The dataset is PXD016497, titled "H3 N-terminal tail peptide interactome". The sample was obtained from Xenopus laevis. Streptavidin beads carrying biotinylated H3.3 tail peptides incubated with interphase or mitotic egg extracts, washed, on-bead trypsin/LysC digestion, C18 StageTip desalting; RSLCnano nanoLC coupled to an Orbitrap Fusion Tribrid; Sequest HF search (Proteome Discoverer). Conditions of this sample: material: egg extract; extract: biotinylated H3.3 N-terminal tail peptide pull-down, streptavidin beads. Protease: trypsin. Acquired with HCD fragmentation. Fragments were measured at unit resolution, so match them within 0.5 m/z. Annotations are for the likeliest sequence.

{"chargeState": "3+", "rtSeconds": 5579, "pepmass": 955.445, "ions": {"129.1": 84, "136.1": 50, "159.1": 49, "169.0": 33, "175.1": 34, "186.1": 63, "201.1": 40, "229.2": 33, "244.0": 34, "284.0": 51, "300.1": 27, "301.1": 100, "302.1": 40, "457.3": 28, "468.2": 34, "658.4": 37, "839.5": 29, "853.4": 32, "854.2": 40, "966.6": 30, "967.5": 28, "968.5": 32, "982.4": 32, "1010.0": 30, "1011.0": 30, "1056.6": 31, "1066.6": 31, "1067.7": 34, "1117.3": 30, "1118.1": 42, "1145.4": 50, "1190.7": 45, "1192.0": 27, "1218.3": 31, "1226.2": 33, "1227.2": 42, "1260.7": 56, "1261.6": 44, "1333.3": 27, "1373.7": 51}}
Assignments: y6 at 853.4, y7 +E at 982.4, y8 +Y at 1145.4, y9 +D at 1260.7, y10 +I at 1373.7, y14(2+) at 966.6, y15(2+) +S at 1010.0, y16(2+) +L at 1066.6, y17(2+) +T at 1117.3, y18(2+) +F at 1190.7, y19(2+) +A at 1226.2, b2 +GQ at 186.1, b3 +D at 301.1, y1-H2O at 129.1, a5 at 457.3, Imm-Y at 136.1, Imm-W at 159.1, y9 13C at 1261.6
Leading candidate: GQDLAFTLSEDWQIDYESYNWRK
ID confidence: 99%
Competing matches: none found
Modified residues: none | Calculated mass: 2863.3089 Da | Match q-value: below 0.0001 | Order taken from the database: G1-Q2, E10-Q13, S18-K23